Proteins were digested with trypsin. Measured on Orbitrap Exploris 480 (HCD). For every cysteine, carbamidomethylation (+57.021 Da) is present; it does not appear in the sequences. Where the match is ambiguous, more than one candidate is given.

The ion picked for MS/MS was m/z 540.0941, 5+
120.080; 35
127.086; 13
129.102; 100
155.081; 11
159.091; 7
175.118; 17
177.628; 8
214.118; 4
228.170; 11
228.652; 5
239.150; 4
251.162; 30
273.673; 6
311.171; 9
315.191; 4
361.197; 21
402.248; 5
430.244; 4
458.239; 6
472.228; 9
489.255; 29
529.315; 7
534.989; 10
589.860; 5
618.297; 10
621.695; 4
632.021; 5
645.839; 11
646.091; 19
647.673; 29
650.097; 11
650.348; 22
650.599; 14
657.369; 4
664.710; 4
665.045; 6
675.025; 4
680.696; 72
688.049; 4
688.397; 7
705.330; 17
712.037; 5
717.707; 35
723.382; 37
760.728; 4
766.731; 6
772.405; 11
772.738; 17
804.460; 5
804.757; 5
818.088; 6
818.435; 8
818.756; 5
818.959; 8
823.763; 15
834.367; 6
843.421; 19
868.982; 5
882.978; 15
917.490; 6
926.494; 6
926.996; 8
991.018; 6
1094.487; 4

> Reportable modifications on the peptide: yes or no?
No reportable modification.

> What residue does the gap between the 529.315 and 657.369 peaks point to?
Here the gap is 128.054, a match for glutamine (Q) with its residue mass of 128.059.

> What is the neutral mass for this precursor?
Multiplying (m/z − 1.00728) by 5 gives a neutral mass of 2695.434 Da.

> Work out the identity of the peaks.
175.118,y(1) +R
361.197,y(2) +W
489.255,y(3) +Q
618.297,y(4) +E
705.330,y(5) +S
834.367,y(6) +E
1094.487,y(8) +PY
843.421,y(13)^2+
647.673,y(15)^3+ +VR
680.696,y(16)^3+ +V
723.382,y(17)^3+ +Q
772.405,y(18)^3+ +F
804.757,y(19)^3+ +P
823.763,y(20)^3+ +G
228.170,b(2) +VK
529.315,b(5) +GPF
657.369,b(6) +Q
534.989,b(14)^3+
621.695,b(16)^3+ +PY
664.710,b(17)^3+ +E
472.228,y(3)-NH3
127.086,int. GP-CO
155.081,int. GP
430.244,int. KGPF
120.080,F immonium
159.091,W immonium
665.045,b(17)^3+ M+1
772.738,y(18)^3+ M+1

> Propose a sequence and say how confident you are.
1. VKGPFQVVRPPLRQPYESEQWR 0.99

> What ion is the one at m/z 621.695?
The ion at m/z 621.695 is b(16)^3+, corresponding to the first 16 residues (VKGPFQVVRPPLRQPY), charge 3+.

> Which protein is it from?
Cruciferin CRU1 (CRU1, P33525, Brassica napus), residues 286 to 307 (shared; other genes: 6).